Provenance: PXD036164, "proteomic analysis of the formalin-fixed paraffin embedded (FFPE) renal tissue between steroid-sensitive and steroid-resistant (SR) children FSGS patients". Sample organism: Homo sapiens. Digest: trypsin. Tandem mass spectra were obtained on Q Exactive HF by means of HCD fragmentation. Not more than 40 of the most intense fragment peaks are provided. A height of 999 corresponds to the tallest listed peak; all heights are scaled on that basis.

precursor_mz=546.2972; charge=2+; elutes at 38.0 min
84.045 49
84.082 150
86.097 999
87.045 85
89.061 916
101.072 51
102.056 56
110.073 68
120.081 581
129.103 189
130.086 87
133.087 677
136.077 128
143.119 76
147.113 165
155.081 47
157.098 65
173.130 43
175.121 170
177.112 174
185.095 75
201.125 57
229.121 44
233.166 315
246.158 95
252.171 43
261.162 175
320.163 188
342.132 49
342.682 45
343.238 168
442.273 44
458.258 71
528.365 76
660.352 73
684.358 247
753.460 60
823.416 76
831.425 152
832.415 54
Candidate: LFFPEDPVK
Assignment confidence: very strong
Competing matches: n/a
Formula: C54H78N10O14
Calculated mass: 1090.5699 Da
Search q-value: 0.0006
Explained peaks: 86.097 = L/I immonium, 120.081 = F immonium, 233.166 = a2, 684.358 = y6, 129.103 = y1-H2O, 261.162 = b2, 343.238 = y3, 147.113 = y1, 831.425 = y7, 84.082 = K-NH3 immonium, 130.086 = y1-NH3, 458.258 = y4, 102.056 = E immonium, 342.132 = internal PED, 84.045 = E-H2O immonium, 342.682 = y6^2